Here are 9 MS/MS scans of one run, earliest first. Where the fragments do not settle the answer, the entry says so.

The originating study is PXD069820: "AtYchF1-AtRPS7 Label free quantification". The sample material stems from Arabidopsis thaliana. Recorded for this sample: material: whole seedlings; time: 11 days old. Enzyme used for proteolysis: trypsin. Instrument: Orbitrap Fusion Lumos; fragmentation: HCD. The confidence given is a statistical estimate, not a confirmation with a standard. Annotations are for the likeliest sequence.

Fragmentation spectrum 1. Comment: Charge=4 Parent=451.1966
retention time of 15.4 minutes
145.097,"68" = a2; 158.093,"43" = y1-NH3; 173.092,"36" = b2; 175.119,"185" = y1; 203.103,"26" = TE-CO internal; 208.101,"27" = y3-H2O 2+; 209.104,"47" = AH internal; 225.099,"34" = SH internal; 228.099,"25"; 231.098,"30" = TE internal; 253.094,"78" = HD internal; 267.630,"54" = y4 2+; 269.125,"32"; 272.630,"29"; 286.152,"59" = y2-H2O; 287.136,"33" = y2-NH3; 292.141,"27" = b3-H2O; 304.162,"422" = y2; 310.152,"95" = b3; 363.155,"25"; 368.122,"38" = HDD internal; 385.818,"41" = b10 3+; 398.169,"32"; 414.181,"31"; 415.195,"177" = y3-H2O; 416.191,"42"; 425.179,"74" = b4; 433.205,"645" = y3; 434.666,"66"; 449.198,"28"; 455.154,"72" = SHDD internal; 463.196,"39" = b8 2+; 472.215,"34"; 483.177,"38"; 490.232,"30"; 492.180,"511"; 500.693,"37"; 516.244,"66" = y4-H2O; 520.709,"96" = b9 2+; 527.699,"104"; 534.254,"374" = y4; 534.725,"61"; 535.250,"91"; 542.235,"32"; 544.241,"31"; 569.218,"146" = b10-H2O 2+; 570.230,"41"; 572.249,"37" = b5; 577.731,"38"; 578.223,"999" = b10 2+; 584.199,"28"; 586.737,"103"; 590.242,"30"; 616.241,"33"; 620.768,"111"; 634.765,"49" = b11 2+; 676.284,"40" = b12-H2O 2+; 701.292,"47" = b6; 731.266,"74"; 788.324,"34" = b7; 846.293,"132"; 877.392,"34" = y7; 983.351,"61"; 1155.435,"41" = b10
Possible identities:
#1 TAHDFESHDDITEER	99%
Theoretical neutral mass: 1800.7551 Da; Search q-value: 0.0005; Observed mass: 1800.757 Da; Order not shown by the fragments: T1-A2

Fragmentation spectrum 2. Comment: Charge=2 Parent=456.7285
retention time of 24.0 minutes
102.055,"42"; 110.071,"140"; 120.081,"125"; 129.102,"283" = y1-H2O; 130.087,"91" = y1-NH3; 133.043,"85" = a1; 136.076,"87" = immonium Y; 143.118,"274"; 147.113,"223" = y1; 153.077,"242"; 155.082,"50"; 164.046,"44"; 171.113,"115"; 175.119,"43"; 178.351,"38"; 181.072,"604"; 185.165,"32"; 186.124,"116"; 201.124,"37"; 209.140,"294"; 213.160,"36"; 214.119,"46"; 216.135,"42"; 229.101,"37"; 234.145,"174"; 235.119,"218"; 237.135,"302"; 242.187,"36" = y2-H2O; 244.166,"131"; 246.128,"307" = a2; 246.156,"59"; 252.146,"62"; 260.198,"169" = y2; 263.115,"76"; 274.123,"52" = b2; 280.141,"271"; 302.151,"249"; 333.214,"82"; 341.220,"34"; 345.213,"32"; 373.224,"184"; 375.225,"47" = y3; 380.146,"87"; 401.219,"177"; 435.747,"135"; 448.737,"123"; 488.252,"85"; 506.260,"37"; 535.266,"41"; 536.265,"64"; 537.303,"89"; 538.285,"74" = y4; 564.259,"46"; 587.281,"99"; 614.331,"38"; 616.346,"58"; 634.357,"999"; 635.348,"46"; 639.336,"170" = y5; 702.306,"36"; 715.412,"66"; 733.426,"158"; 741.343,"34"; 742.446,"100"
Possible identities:
#1 C[+57.0215]LTYDLK	90%
Theoretical neutral mass: 911.4423 Da; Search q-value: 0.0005; From protein: Malate dehydrogenase [NADP], chloroplastic (At5g58330, Q8H1E2); Observed mass: 911.442 Da; Order not shown by the fragments: C1-L2

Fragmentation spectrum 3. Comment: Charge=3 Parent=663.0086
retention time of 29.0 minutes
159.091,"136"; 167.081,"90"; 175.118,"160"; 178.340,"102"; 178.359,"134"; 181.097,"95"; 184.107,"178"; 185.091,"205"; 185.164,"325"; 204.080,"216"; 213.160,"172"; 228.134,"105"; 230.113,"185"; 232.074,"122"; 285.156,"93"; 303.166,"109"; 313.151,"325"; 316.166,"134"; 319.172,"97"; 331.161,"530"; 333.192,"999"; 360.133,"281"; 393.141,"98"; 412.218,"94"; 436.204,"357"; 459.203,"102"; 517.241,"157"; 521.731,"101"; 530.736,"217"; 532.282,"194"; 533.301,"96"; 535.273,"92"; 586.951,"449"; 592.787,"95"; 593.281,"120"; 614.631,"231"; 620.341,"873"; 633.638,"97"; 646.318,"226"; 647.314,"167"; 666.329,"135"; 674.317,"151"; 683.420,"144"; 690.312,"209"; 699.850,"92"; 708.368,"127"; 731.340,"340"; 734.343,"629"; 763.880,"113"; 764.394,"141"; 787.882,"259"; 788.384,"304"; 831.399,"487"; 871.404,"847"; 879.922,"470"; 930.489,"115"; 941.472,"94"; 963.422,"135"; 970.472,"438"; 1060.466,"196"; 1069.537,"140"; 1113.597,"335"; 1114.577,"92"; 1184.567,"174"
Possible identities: not identified
Observed mass: 1986.004 Da

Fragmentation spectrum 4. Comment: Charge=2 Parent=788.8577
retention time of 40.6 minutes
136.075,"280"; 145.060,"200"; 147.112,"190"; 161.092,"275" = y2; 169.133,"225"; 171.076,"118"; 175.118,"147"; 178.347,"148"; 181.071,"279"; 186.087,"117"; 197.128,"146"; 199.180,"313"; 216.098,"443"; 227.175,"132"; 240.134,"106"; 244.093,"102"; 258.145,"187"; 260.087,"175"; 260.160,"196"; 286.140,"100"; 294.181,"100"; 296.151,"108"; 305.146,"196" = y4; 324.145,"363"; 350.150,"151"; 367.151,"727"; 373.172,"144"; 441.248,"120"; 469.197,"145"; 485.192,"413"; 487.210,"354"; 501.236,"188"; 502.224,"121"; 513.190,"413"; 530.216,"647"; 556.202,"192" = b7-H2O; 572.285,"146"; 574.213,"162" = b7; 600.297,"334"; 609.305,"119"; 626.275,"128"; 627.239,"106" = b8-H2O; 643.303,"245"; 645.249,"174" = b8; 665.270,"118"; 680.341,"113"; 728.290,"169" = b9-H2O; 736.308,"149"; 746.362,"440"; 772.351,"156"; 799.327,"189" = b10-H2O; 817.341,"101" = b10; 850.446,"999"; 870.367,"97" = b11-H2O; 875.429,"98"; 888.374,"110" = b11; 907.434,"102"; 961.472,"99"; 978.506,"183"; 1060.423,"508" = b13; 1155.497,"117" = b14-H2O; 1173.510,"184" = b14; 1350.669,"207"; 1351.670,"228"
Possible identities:
#1 ASDDGGAATAAGDLVSGAA	90%
Theoretical neutral mass: 1575.7013 Da; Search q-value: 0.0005; Observed mass: 1575.701 Da; Order not shown by the fragments: A1-A7, T9-A10, G12-D13, S16-G17

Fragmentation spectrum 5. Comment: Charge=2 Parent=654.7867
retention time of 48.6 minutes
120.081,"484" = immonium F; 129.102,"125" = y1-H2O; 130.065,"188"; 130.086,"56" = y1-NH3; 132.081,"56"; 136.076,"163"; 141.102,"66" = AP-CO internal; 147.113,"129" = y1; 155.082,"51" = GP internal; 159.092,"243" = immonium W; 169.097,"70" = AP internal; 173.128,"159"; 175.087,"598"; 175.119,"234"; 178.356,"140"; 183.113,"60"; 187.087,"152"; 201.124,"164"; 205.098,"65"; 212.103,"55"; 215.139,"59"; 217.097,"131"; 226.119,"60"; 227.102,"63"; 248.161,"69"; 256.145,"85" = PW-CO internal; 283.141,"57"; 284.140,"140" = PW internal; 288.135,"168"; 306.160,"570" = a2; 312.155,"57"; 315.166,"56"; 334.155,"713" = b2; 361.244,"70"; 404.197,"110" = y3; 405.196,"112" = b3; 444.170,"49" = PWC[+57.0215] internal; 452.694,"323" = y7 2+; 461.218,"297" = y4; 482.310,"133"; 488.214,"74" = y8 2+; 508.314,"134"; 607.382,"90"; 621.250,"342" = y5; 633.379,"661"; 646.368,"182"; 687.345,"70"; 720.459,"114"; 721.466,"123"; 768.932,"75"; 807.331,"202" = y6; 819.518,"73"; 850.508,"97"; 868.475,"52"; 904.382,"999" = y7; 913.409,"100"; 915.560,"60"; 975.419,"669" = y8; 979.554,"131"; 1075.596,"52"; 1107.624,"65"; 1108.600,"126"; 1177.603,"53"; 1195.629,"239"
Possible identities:
#1 FWAPWC[+57.0215]GPC[+57.0215]K	99%
Theoretical neutral mass: 1307.5580 Da; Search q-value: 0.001; Observed mass: 1307.559 Da; Order not shown by the fragments: F1-W2, P8-C9

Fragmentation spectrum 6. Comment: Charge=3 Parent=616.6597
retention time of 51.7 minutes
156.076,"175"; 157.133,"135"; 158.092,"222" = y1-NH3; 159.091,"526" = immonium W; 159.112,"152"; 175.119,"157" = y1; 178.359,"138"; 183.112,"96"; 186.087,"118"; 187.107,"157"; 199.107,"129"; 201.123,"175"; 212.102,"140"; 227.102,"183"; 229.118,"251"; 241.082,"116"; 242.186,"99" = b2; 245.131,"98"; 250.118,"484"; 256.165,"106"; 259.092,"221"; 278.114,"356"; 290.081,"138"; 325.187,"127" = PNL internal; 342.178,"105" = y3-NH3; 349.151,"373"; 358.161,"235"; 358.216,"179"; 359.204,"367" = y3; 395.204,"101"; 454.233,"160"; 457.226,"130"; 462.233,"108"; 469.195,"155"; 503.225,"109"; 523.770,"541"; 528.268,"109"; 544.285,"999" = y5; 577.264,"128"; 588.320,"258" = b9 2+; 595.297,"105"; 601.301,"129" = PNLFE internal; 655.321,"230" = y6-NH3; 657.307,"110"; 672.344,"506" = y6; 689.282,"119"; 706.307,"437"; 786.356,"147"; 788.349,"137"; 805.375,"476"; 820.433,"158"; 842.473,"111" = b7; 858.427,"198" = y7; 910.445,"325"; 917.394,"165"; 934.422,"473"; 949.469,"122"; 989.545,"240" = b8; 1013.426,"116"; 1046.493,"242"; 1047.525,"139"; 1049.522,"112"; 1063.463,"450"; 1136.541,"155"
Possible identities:
#1 LKPNLFEFWQGQPSR with an M+1 precursor	99%
Theoretical neutral mass: 1845.9526 Da; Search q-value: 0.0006; Observed mass: 1846.957 Da (M+1 peak); Order not shown by the fragments: L1-K2, P3-E7, G11-Q12, P13-S14

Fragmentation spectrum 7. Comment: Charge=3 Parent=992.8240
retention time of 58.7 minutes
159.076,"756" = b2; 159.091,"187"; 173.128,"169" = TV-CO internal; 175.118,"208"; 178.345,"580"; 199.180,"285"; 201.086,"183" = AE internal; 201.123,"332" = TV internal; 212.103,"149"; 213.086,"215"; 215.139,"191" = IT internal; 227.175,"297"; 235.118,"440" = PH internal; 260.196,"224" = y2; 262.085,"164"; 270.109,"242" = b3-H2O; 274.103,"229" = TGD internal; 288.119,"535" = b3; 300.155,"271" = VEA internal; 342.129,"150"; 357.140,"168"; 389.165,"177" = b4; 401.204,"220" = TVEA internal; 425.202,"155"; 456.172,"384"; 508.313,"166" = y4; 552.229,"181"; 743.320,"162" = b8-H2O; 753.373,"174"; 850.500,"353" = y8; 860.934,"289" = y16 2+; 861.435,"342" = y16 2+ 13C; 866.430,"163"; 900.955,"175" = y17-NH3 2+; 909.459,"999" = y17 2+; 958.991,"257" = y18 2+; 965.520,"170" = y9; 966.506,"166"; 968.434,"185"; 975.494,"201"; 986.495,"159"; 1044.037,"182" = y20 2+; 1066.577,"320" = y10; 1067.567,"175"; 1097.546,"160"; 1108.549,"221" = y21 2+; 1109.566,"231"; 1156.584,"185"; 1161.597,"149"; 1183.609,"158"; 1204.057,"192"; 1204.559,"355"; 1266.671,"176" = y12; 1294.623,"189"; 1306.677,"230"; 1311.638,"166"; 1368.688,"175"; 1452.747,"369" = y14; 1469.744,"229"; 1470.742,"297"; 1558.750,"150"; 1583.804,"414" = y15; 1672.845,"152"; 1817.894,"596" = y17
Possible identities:
#1 SAETGDTVEAVVPHMGESITDGTLATFLK	99%
Theoretical neutral mass: 2975.4434 Da; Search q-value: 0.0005; Observed mass: 2975.450 Da; Order not shown by the fragments: S1-A2, G5-V8, A10-V11, G16-E17, S18-I19, G22-A25, T26-F27, L28-K29

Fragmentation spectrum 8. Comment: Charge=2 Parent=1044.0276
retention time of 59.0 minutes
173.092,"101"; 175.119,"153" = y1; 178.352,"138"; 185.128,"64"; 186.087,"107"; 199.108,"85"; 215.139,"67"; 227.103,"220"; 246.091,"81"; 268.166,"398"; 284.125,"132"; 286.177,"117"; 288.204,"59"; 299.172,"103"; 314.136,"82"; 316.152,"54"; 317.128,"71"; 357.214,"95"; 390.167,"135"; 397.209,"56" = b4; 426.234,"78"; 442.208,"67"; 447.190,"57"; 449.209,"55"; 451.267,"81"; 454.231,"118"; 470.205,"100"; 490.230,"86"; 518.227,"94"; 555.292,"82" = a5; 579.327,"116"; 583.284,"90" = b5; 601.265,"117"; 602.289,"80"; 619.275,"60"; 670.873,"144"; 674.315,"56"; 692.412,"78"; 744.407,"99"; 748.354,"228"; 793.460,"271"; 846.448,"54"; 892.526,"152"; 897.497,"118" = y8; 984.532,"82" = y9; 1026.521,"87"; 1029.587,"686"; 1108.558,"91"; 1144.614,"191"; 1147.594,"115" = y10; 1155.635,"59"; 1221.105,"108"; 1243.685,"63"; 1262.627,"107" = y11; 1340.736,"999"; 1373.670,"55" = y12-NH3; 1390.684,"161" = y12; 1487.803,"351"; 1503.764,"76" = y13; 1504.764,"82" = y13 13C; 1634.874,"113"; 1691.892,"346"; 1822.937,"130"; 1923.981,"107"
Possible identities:
#1 IPADWIQDYSPVLAMNPR with an M+1 precursor	90%
Theoretical neutral mass: 2085.0353 Da; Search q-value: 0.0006; Observed mass: 2086.041 Da (M+1 peak); Order not shown by the fragments: I1-D4, P11-P17

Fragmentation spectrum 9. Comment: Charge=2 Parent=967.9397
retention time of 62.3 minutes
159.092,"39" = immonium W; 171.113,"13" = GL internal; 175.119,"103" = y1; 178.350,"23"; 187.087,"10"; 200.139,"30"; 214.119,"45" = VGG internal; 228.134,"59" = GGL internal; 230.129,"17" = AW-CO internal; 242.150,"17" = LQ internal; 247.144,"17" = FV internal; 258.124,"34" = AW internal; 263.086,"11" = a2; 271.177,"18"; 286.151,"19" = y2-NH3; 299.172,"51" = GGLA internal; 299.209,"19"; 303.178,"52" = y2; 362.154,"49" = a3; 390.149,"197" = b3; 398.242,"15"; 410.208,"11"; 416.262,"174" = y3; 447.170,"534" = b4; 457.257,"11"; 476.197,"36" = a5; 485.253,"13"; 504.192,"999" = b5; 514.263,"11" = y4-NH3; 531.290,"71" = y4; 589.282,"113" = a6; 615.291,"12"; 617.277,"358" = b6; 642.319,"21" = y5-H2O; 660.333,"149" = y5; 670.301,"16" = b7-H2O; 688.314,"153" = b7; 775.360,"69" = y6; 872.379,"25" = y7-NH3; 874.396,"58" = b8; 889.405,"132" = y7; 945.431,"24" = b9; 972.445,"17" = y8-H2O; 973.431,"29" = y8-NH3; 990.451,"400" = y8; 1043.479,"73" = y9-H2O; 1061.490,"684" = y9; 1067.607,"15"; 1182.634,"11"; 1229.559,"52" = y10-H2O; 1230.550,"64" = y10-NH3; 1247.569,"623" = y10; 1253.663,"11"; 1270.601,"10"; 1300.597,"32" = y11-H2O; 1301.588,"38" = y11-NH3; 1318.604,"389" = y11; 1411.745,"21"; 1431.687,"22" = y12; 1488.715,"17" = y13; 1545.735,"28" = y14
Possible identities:
#1 C[+39.9949]FVGGLAWATNDEDLQR	70%
Observed mass: 1933.865 Da